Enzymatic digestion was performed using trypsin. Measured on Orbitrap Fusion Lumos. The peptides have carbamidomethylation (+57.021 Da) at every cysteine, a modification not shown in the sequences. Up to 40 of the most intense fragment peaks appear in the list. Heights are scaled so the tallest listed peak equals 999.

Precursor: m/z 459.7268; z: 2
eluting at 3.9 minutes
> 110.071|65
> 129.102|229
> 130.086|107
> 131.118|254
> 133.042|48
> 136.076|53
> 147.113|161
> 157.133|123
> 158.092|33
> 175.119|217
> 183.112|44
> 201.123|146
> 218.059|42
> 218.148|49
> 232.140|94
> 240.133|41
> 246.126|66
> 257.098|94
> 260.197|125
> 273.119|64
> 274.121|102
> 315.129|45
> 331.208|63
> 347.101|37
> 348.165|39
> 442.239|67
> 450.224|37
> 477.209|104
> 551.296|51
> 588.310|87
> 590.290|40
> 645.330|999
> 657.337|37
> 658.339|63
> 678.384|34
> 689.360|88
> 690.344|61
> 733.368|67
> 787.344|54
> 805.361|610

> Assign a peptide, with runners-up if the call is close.
LCGEQVGR
Certainty: firm, 99%
Alternatives: none in contention

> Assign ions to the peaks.
645.33 [y6]; 805.36 [y7]; 175.12 [y1]; 274.12 [b2]; 232.14 [y2]; 588.31 [y5]; 442.24 [y4-NH3]; 246.13 [a2]; 331.21 [y3]; 787.34 [y7-H2O]; 133.04 [Imm-C(cam)]; 315.13 [int GEQ]; 218.06 [int CG]; 347.10 [int CGE]; 158.09 [y1-NH3]

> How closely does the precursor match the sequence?
Taking 459.7267 as the calculated m/z, the error equals +0.2 ppm.